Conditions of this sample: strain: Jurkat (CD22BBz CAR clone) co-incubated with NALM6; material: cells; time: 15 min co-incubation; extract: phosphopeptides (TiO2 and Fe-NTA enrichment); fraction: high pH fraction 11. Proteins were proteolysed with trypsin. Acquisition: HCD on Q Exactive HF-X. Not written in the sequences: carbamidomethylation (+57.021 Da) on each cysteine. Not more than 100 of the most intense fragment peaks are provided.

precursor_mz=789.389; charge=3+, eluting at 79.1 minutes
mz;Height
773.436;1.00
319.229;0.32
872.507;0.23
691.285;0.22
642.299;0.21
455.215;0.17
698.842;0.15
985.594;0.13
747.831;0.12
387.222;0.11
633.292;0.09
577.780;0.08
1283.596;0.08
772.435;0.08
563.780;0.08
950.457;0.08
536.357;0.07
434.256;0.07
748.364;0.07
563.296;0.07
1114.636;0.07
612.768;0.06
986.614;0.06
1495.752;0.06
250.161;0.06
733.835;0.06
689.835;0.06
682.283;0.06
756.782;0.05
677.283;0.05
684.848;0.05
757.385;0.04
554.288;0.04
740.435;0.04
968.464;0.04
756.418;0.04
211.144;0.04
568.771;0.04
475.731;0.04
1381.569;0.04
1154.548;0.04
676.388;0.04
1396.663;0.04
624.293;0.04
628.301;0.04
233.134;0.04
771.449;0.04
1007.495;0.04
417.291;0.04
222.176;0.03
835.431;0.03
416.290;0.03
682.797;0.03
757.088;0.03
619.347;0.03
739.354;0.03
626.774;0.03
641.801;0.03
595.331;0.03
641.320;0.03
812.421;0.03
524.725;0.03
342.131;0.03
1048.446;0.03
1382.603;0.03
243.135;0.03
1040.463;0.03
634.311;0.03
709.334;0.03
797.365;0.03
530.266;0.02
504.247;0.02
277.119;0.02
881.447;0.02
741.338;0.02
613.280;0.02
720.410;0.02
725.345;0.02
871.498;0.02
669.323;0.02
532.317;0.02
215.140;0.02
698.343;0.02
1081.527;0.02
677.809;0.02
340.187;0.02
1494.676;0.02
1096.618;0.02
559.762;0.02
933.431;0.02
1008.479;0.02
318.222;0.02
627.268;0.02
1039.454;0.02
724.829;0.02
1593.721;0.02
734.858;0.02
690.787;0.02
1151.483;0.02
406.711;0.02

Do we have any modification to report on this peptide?
Yes. Mods: a heavy SILAC label on R2, a SILAC label on K5, phosphorylation on S6 and a SILAC label on K21.

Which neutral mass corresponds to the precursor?
Result 2365.145 Da; calc: (m/z − 1.00728) × 3.

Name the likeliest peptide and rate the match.
SR[Label:13C(6)]GPK[Label:2H(4)]S[Phospho]DDDGFEIVPIEDPAK[Label:2H(4)]
Est. probability: 0.99

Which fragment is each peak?
internal PI 211.144 | internal EI-CO 215.140 | y2+ 222.176 | b2-NH3+ 233.134 | internal EI 243.135 | b2+ 250.161 | internal FE 277.119 | y3+ 319.229 | internal PIE 340.187 | internal EDP 342.131 | y7++ 387.222 | y4+ 434.256 | internal PIED 455.215 | b9-H3PO4++ 475.731 | b10-H3PO4++ 504.247 | b9++ 524.725 | b5+ 536.357 | y5+ 563.296 | b11-H3PO4++ 577.780 | b11++ 626.774 | b12-H3PO4++ 642.299 | y6+ 676.388 | b12-H2O++ 682.283 | b12++ 691.285 | b13-H3PO4++ 698.842 | b7-H3PO4+ 720.410 | b13++ 747.831 | y7-NH3+ 756.418 | y7+ 773.436 | b14++ 797.365 | b8-H3PO4+ 835.431 | y8+ 872.507 | b9-H3PO4+ 950.457 | y9+ 985.594 | b9+ 1048.446 | y10-H2O+ 1096.618 | y10+ 1114.636 | b11-H3PO4+ 1154.548 | b12-H3PO4+ 1283.596 | b12+ 1381.569 | b13-H3PO4+ 1396.663 | b14-H3PO4+ 1495.752 | b14+ 1593.721

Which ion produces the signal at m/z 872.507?
m/z: 872.507 | Ion: y8+ | Description: the last 8 residues (VPIEDPAK), charge 1+

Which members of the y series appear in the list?
y2, y3, y4, y5, y6, y7, y8, y9 and y10.

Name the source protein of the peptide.
pre-rRNA 2'-O-ribose RNA methyltransferase FTSJ3 (FTSJ3, Q8IY81), residues 639 to 659.

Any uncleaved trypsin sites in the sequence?
No missed sites.